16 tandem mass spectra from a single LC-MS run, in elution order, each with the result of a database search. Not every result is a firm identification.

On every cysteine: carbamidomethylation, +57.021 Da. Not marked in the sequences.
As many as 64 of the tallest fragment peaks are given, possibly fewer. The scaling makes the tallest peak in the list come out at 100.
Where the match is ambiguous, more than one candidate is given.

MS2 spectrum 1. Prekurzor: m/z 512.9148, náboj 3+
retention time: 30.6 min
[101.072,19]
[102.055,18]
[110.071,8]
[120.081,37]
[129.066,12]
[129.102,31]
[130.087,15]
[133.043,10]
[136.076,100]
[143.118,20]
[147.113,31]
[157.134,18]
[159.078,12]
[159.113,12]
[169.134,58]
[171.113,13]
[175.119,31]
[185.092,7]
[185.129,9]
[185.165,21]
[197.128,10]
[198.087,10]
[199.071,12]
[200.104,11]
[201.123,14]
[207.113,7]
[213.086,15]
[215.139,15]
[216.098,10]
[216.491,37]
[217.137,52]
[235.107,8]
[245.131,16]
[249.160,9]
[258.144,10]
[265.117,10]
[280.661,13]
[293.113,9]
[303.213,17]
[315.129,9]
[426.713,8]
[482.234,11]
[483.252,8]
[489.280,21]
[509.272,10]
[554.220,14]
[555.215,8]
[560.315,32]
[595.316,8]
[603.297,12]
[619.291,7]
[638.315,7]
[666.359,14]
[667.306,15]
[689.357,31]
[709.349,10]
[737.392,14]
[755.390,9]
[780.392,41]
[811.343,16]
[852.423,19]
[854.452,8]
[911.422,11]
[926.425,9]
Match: QDAQELYEAGEKR (high, 99%)
Modified residues: none; Calculated monoisotopic mass: 1535.7216 Da; Order not shown by the fragments: Q1-A3, Q4-E5, G10-E11
Peak assignments:
136.076: Y immonium
560.315: y5
689.357: y6
175.119: y1
489.280: y4
852.423: y7
101.072: a1
102.055: E immonium
303.213: y2
667.306: b6-H2O
554.220: b5-H2O
280.661: y5++
603.297: y10-NH3++
216.098: a2
315.129: b3
426.713: y7++
483.252: y8++
638.315: y11-H2O++

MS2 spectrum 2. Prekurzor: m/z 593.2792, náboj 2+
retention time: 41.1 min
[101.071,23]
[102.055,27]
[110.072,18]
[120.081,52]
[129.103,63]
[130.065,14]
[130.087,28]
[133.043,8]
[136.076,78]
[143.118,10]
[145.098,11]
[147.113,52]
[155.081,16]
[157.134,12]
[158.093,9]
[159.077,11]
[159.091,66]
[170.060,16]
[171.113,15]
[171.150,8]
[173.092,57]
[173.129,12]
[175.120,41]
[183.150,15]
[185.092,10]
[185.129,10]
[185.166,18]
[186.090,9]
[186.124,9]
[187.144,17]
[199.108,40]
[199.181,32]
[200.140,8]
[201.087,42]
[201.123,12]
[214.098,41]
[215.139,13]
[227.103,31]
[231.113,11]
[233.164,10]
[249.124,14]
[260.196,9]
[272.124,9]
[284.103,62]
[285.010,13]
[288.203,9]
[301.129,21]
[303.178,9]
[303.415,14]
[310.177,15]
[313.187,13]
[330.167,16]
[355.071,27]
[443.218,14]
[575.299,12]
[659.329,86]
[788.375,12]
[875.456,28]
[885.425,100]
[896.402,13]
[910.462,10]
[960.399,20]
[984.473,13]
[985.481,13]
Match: WNPEPNCIR (high, 99%)
Modified residues: only the fixed ones; Calculated monoisotopic mass: 1184.5397 Da; Order not shown by the fragments: W1-N2, P5-C7
Peak assignments:
885.425: y7
659.329: y5
159.091: W immonium
284.103: b2-NH3
175.120: y1
102.055: E immonium
301.129: b2
330.167: y5++
443.218: y7++
788.375: y6
158.093: y1-NH3
288.203: y2
133.043: C(cam) immonium

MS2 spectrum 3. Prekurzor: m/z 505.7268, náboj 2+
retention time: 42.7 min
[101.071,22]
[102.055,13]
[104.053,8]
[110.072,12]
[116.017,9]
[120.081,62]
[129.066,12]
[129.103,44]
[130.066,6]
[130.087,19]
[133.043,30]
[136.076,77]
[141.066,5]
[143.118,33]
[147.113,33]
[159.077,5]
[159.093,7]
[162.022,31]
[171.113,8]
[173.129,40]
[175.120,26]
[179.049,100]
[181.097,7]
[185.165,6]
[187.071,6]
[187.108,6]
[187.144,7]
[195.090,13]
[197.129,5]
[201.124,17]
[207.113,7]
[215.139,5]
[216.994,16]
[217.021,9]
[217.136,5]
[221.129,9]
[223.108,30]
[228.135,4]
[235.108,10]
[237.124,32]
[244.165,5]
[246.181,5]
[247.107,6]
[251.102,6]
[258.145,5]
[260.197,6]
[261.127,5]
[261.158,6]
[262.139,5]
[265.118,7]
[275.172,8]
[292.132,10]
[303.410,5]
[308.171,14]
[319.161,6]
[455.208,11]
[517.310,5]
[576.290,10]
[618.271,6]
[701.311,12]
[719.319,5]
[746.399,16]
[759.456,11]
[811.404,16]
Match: GHLM(+15.99)YTLC (high, 99%)
Modified residues: oxidation on M4; Calculated monoisotopic mass: 1009.4361 Da; Order not shown by the fragments: G1-H2
Peak assignments:
179.049: y1
136.076: Y immonium
133.043: C(cam) immonium
308.171: b3
195.090: b2
701.311: b6-H2O
110.072: H immonium
455.208: b4
292.132: y2
104.053: M immonium
618.271: b5
719.319: b6

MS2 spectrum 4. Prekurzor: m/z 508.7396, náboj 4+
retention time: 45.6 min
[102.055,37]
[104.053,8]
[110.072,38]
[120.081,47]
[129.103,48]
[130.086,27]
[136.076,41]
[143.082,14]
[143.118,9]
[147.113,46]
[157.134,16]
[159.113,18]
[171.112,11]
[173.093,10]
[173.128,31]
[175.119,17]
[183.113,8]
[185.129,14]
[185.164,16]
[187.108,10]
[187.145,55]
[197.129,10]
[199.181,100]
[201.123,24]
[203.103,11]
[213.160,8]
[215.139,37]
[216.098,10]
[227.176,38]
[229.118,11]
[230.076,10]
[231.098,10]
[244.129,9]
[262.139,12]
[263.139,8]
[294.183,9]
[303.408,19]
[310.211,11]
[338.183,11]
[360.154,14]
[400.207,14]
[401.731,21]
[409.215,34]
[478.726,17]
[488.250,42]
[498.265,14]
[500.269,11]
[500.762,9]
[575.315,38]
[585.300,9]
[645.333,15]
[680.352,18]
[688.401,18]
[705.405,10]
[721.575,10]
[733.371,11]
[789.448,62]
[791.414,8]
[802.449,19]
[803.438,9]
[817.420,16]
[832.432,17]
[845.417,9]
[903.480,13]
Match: KPFDPENTEEAEFHVDK (fairly high, 90%)
Modified residues: none; Calculated monoisotopic mass: 2030.9222 Da; Order not shown by the fragments: K1-D4, E6-E10, A11-E12, H14-V15
Peak assignments:
129.103: y1-H2O
120.081: F immonium
147.113: y1
488.250: b4
110.072: H immonium
102.055: E immonium
130.086: y1-NH3
478.726: y8-H2O++
645.333: y5
360.154: internal-PFD
498.265: y4
262.139: y2
845.417: y7
585.300: b5
244.129: y2-H2O

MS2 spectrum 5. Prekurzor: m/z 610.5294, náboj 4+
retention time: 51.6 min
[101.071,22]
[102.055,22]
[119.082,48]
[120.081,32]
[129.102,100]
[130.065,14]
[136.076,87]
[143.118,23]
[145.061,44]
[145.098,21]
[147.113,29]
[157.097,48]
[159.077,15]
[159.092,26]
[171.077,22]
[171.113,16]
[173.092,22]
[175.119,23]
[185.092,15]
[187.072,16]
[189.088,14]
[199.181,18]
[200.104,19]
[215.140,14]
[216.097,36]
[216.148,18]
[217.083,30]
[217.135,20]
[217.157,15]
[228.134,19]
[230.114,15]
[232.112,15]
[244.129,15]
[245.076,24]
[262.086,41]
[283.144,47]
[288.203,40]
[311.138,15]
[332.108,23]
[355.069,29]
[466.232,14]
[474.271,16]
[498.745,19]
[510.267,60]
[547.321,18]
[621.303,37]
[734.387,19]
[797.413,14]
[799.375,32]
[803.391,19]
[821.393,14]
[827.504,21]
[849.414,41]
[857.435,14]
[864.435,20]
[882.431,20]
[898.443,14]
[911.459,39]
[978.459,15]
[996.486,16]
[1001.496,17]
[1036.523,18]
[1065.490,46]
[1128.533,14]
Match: TCVADESAANCDKSLHTLFGDK (low, 60%) or something else (low, 40%)
Peak assignments:
129.102: y1-H2O
262.086: b2
120.081: F immonium
147.113: y1
102.055: E immonium
882.431: y16++
803.391: y14++
244.129: y2-H2O
466.232: y4

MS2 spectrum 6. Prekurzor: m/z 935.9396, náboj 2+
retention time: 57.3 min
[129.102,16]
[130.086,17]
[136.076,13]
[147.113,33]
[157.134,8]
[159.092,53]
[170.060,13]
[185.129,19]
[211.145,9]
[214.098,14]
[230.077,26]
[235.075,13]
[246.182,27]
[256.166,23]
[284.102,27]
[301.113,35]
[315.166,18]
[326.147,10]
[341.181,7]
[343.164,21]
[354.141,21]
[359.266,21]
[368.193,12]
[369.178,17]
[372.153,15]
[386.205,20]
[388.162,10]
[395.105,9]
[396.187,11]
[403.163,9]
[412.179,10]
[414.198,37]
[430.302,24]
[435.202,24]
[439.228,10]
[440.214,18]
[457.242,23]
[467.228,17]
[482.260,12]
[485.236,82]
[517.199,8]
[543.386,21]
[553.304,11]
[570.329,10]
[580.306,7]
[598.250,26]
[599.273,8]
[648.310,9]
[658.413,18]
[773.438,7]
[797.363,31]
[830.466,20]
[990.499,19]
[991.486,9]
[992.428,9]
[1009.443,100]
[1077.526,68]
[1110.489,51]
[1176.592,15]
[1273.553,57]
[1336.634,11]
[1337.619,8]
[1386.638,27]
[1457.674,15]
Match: GGDLAAIYTPDAQYCQK (high, 99%)
Modified residues: only the fixed ones; Calculated monoisotopic mass: 1869.8567 Da; Order not shown by the fragments: G1-D3, P10-D11, A12-Y14, C15-Q16
Peak assignments:
1009.443: y8
485.236: b6
1273.553: y10
1110.489: y9
414.198: b5
147.113: y1
797.363: y6
1386.638: y11
230.077: b3
435.202: y3
256.166: internal-LAA
457.242: a6
343.164: b4
386.205: a5
185.129: internal-LA
315.166: a4
467.228: b6-H2O
130.086: y1-NH3
129.102: y1-H2O
1457.674: y12
136.076: Y immonium
396.187: b5-H2O
157.134: internal-LA-CO
580.306: b7-H2O

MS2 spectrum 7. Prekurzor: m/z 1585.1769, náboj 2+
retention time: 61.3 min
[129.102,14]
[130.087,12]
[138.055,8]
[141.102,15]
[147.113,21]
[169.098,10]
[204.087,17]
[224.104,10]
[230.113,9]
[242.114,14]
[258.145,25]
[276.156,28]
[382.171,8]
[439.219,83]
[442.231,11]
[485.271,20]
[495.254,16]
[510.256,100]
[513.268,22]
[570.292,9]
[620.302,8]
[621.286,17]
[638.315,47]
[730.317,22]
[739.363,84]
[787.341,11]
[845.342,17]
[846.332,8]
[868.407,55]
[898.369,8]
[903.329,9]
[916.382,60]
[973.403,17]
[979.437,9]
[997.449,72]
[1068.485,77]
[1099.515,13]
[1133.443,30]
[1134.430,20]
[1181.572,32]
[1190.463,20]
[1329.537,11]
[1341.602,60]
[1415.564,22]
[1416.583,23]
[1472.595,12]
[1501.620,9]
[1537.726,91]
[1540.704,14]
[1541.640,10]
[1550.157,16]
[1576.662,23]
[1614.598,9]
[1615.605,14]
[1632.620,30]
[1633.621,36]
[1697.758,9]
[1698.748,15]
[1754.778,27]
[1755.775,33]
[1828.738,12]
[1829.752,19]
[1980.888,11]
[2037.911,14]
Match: APGSSLGCGEGCGPQGCPVCLAEETQAYEK (fairly high, 95%)
Modified residues: only the fixed ones; Calculated monoisotopic mass: 3168.3257 Da; Order not shown by the fragments: A1-P2, G3-L6, P14-Q15, P18-V19
Peak assignments:
510.256: y4
1537.726: y13
739.363: y6
439.219: y3
1068.485: y9
997.449: y8
916.382: b10
1341.602: y11
868.407: y7
638.315: y5
1633.621: b17 isotope
1755.775: y15 isotope
1181.572: y10
1133.443: b12
1632.620: b17
276.156: y2
1754.778: y15
258.145: y2-H2O
1576.662: p-NH3++
513.268: b6
730.317: b8
1415.564: b15
147.113: y1
1190.463: b13
485.271: a6
1829.752: b19 isotope
973.403: b11
621.286: y5-NH3
495.254: b6-H2O
1698.748: y14 isotope
141.102: a2
129.102: y1-H2O
242.114: internal-PGS
1615.605: b17-NH3
1828.738: b19
130.087: y1-NH3
1472.595: b16
787.341: b9
442.231: internal-PGSSL
224.104: internal-PGS-H2O
169.098: b2
230.113: internal-TQ
570.292: b7
979.437: y8-H2O
1614.598: b17-H2O
1697.758: y14
898.369: b10-H2O
382.171: b5-H2O
620.302: y5-H2O

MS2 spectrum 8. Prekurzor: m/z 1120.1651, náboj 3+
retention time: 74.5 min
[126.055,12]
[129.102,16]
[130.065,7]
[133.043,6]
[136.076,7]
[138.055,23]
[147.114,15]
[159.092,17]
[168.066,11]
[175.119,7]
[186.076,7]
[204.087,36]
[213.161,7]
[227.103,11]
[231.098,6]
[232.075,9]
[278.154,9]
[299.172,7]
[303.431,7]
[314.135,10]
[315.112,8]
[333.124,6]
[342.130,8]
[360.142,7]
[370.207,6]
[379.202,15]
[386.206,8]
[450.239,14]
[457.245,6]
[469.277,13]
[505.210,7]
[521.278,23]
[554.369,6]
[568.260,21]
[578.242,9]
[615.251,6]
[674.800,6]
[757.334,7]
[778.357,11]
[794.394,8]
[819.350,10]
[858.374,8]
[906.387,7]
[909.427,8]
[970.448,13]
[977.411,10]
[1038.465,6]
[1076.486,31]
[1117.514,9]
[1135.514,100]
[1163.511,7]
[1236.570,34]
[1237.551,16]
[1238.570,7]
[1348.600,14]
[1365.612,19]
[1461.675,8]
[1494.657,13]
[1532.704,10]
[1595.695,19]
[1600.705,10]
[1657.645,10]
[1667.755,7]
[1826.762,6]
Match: TKCDQWSAVSGGALACATEETPEDCIAATMK (high, 99%)
Modified residues: only the fixed ones; Calculated monoisotopic mass: 3357.4622 Da; Order not shown by the fragments: T1-D4, Q5-W6, G11-A13, C16-A17, C25-I26
Peak assignments:
1135.514: y10
1236.570: y11
1076.486: b9
521.278: y5
568.260: y10++
1595.695: y14
1365.612: y12
159.092: W immonium
129.102: y1-H2O
147.114: y1
379.202: y3
1348.600: b13
450.239: y4
1494.657: y13
227.103: internal-PE
1532.704: b15
819.350: b6
977.411: b8
1117.514: y10-H2O
232.075: internal-AC
278.154: y2
315.112: internal-CAT-H2O
1461.675: b14
794.394: y7
909.427: y8
342.130: internal-PED
1163.511: b10
360.142: internal-TEE
505.210: b4
906.387: b7
299.172: internal-GGAL
133.043: C(cam) immonium
231.098: internal-TE
1038.465: y9
674.800: b13++
1826.762: y16
333.124: internal-CAT
615.251: b5-H2O

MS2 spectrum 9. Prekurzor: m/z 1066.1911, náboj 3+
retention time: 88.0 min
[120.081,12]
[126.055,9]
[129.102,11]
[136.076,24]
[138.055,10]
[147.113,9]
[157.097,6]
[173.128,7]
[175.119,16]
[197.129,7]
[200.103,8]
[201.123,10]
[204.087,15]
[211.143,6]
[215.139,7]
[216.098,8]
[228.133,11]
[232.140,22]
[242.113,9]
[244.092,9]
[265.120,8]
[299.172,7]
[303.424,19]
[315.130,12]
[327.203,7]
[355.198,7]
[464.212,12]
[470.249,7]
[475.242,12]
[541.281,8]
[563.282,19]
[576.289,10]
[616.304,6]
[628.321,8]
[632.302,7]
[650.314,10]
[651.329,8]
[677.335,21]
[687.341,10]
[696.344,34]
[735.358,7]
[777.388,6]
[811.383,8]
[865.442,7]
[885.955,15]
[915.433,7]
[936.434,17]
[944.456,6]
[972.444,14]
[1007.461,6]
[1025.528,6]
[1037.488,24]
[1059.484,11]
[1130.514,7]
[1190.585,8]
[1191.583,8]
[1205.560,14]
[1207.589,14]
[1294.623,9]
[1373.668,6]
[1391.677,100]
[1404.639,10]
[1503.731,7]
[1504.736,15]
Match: YTAQVSPVCLASTNEALPSGLTCVTTGWGR (high, 99%)
Modified residues: only the fixed ones; Calculated monoisotopic mass: 3195.5329 Da; Order not shown by the fragments: Y1-T2, A3-Q4, P7-A11, S12-L17, G20-L21, C23-V24, G27-W28
Peak assignments:
1391.677: y13
696.344: y13++
136.076: Y immonium
1037.488: y9
232.140: y2
677.335: y6
563.282: b5
936.434: y8
175.119: y1
1207.589: y11
315.130: internal-NEA
475.242: y4
464.212: b4
228.133: internal-QV
650.314: b6
687.341: y13-H2O++
201.123: internal-VT
576.289: y5
242.113: internal-PSG
1294.623: y12
244.092: internal-NE
200.103: internal-AQ
1191.583: b11 isotope
216.098: internal-TN
541.281: internal-PVCLA
1190.585: b11
265.120: b2
173.128: internal-VT-CO
299.172: internal-AQV
632.302: b6-H2O
355.198: internal-LPSG
197.129: internal-PV
215.139: internal-LT
211.143: internal-LP
1373.668: y13-H2O

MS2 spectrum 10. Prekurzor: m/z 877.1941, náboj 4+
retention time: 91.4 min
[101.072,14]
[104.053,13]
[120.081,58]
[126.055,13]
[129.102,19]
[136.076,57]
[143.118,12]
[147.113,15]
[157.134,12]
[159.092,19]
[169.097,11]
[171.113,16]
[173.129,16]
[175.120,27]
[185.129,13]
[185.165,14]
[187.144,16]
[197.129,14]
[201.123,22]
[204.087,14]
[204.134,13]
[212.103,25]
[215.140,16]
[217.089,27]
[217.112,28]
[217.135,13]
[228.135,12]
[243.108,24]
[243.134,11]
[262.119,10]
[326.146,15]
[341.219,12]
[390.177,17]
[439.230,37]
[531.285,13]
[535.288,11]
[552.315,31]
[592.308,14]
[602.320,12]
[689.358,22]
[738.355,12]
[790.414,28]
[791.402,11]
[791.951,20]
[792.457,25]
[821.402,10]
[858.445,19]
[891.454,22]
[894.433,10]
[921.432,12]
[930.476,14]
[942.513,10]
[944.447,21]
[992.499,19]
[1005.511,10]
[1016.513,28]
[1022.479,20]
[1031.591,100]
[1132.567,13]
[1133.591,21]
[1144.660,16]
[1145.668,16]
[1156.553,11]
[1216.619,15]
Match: YSILEQSPSPPMLFTMHPSTGVITTTSAQLDR (fairly high, 90%)
Modified residues: none; Calculated monoisotopic mass: 3504.7269 Da; Order not shown by the fragments: Y1-S7, P8-I23, Q29-D31
Peak assignments:
120.081: F immonium
136.076: Y immonium
790.414: y7
175.120: y1
689.358: y6
891.454: y8
992.499: y9
101.072: Q immonium
531.285: y4
104.053: M immonium
602.320: y5
821.402: b7

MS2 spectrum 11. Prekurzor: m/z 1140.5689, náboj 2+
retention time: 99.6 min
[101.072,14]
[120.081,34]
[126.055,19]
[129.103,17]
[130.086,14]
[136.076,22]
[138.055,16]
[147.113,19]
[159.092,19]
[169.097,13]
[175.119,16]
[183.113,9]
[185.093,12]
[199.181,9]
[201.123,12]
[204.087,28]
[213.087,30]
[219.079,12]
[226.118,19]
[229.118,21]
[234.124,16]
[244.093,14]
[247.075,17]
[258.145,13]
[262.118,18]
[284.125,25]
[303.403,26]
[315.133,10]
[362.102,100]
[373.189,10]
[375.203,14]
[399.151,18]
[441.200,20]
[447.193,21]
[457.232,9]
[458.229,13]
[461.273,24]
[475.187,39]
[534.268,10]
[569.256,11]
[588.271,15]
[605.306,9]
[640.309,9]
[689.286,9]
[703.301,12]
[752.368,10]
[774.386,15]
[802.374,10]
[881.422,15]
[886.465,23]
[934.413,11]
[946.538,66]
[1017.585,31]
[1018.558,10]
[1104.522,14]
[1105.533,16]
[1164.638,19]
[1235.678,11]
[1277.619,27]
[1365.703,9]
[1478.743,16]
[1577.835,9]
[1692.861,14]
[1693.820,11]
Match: DMDLIDVNEAFAPQFLSVQK (high, 99%)
Modified residues: none; Calculated monoisotopic mass: 2279.1144 Da; Order not shown by the fragments: D1-M2, N8-E9, F11-A12, P13-L16, S17-Q19
Peak assignments:
362.102: b3
946.538: y8
475.187: b4
120.081: F immonium
461.273: y4
447.193: a4
229.118: internal-DL
1164.638: y10
147.113: y1
226.118: internal-PQ
247.075: b2
129.103: y1-H2O
588.271: b5
101.072: Q immonium
1692.861: y15
244.093: internal-NE
130.086: y1-NH3
169.097: internal-AP
258.145: y2-NH3
201.123: internal-LS
219.079: a2
703.301: b6
1235.678: y11
373.189: internal-PQF
315.133: internal-NEA
802.374: b7
1577.835: y14
457.232: internal-DLID
183.113: internal-LS-H2O

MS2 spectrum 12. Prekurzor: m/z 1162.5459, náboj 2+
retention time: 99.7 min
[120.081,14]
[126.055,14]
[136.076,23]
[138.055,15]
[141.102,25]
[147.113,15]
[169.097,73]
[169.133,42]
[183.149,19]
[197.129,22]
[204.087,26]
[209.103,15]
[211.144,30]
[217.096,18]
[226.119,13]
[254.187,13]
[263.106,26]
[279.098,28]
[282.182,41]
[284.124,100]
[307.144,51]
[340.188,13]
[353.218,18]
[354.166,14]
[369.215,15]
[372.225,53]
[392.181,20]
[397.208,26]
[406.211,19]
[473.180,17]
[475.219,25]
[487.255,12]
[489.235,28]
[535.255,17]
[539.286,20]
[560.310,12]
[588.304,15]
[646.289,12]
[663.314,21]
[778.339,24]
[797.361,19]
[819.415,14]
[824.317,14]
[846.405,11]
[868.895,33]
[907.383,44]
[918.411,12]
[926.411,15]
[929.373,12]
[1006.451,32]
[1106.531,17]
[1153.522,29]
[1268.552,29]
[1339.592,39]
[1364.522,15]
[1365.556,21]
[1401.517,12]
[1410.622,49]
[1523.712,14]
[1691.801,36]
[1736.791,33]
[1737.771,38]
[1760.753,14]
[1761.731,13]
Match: YDLPVPLECMGMVNAFDPQK (fairly high, 90%)
Modified residues: only the fixed ones; Calculated monoisotopic mass: 2323.0687 Da; Order not shown by the fragments: Y1-D2, P6-M10, G11-F16, P18-Q19
Peak assignments:
372.225: y3
1736.791: y15
868.895: y15++
1153.522: p-H2O++
279.098: b2
489.235: b4
136.076: Y immonium
392.181: b3
1106.531: y10
588.304: b5
147.113: y1
120.081: F immonium
340.188: internal-PLE
487.255: y4
560.310: a5

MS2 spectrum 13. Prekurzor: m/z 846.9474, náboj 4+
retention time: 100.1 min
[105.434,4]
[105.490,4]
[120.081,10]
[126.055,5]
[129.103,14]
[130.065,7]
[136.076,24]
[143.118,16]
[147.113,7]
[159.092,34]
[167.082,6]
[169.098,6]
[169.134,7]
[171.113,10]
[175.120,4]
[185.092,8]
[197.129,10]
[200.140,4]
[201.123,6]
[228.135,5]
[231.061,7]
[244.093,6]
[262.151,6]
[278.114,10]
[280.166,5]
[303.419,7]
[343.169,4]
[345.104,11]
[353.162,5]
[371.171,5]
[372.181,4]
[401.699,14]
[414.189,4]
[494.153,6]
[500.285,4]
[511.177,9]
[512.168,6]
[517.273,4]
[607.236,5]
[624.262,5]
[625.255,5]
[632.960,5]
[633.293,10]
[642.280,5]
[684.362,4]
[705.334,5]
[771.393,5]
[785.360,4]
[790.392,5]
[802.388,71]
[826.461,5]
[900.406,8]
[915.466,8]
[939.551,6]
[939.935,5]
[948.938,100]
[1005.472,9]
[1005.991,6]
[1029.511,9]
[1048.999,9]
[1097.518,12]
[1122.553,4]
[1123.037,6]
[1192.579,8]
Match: AVDQSVLLLKPESELSPSWIYNLPGMQQNK (fairly high, 90%)
Modified residues: none; Calculated monoisotopic mass: 3383.7435 Da; Order not shown by the fragments: A1-V2, D3-L8, K10-I20, G25-M26, Q27-N29
Peak assignments:
802.388: y7
159.092: W immonium
136.076: Y immonium
143.118: a2
129.103: y1-H2O
401.699: y7++
171.113: b2
1029.511: y9
915.466: y8
1192.579: y10
147.113: y1
939.551: b9
353.162: internal-PSW-H2O
826.461: b8
371.171: internal-PSW
705.334: y6
517.273: y4
785.360: y7-NH3

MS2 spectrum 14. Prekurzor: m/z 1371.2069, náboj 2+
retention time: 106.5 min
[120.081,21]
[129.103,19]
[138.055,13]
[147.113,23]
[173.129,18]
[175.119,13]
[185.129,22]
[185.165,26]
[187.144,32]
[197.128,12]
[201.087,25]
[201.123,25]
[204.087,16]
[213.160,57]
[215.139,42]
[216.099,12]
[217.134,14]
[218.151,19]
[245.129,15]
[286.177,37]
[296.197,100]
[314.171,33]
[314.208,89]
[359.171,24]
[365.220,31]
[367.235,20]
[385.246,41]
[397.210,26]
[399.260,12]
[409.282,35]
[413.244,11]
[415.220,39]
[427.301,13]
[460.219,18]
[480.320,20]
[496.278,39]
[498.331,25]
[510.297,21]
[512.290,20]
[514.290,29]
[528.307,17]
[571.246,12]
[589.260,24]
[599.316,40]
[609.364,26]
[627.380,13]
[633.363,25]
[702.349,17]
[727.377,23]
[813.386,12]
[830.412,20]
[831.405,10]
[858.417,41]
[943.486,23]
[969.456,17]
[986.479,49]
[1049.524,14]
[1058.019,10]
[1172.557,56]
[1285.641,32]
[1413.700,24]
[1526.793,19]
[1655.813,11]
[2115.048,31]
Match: IVTIAEPFNTELQLWQMQSFFAK (high, 98%)
Modified residues: none; Calculated monoisotopic mass: 2740.3935 Da; Order not shown by the fragments: I1-V2, I4-A5, P7-T10
Peak assignments:
296.197: b3-H2O
314.208: b3
213.160: b2
1172.557: y9
986.479: y8
215.139: internal-TI
385.246: internal-VTIA
858.417: y7
599.316: y5
415.220: internal-TIAE
286.177: internal-TIA
409.282: b4-H2O
314.171: internal-IAE
1285.641: y10
187.144: internal-TI-CO
2115.048: y17
365.220: y3
609.364: b6-H2O
185.165: a2
498.331: b5
201.123: y2-NH3
201.087: internal-AE
359.171: internal-PFN
589.260: internal-PFNTE
1413.700: y11
727.377: y6
147.113: y1
185.129: internal-IA
120.081: F immonium
512.290: y4
480.320: b5-H2O
129.103: y1-H2O
1526.793: y12
218.151: y2
460.219: internal-PFNT
969.456: y8-NH3
702.349: internal-PFNTEL
245.129: internal-PF
1049.524: y17-NH3++
217.134: internal-PF-CO
627.380: b6
216.099: internal-NT
197.128: internal-TI-H2O
1655.813: y13
1058.019: y17++

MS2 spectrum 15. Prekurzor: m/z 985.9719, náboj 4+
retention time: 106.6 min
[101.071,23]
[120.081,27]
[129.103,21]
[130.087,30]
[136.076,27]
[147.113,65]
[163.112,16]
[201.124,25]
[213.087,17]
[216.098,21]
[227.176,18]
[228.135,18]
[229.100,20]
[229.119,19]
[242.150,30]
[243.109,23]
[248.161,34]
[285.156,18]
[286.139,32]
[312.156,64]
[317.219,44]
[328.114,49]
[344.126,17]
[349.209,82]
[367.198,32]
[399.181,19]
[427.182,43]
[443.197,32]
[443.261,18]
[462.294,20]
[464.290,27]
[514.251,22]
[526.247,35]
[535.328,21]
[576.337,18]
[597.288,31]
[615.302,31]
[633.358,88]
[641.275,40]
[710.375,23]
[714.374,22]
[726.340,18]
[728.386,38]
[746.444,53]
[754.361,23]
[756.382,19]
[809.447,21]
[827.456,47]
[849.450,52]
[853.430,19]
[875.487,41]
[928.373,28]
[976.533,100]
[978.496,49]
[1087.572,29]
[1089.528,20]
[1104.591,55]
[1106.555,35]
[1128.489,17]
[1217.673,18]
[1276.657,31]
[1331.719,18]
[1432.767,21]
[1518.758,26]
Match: VDPMPWNQTEGDVTPDDVVDLVNQGLQEGEQAFGIK (fairly high, 90%)
Modified residues: none; Calculated monoisotopic mass: 3939.8473 Da; Order not shown by the fragments: V1-P3, P5-W6, N7-V22, N23-Q24, G25-L26, G29-Q31, G34-I35
Peak assignments:
147.113: y1
312.156: b3
849.450: y8
328.114: internal-PDD
978.496: y9
317.219: y3
427.182: internal-PDDV
1106.555: y10
443.197: b4
1276.657: y12
130.087: y1-NH3
120.081: F immonium
464.290: y4
1518.758: y14
101.071: Q immonium
129.103: y1-H2O
535.328: y5
1089.528: y10-NH3
726.340: b6
344.126: internal-DPM

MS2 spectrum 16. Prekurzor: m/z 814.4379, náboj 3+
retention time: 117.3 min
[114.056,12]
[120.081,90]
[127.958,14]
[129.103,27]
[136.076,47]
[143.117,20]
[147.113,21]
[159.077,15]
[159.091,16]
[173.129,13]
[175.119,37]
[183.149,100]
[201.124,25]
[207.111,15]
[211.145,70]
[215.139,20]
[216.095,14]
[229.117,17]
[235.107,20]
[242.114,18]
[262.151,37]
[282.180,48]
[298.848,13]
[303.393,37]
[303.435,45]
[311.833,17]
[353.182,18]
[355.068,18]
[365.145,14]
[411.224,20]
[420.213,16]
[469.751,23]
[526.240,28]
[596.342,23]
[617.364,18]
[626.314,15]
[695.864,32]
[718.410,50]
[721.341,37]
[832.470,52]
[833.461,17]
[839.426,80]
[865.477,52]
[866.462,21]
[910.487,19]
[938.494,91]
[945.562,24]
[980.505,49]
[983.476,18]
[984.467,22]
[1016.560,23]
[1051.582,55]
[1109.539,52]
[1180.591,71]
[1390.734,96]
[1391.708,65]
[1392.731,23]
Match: VPTANLENVLPLAEDFTEILSR (high, 99%)
Modified residues: none; Calculated monoisotopic mass: 2440.2850 Da; Order not shown by the fragments: V1-L6, E7-N8, P11-L12, E18-L20
Peak assignments:
183.149: internal-LP-CO
1390.734: y12
938.494: b9
120.081: F immonium
839.426: b8
1180.591: y10
211.145: internal-LP
1051.582: b10
865.477: y7
1109.539: y9
718.410: y6
980.505: y8
282.180: internal-PLA
262.151: y2
175.119: y1
695.864: y12++
201.124: internal-LS
596.342: b6
411.224: internal-PLAE
617.364: y5
626.314: internal-PTANLE
173.129: internal-LS-CO

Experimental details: Species listed for the study: Homo sapiens and Mus musculus. Proteins were digested with trypsin. Fragmentation | HCD.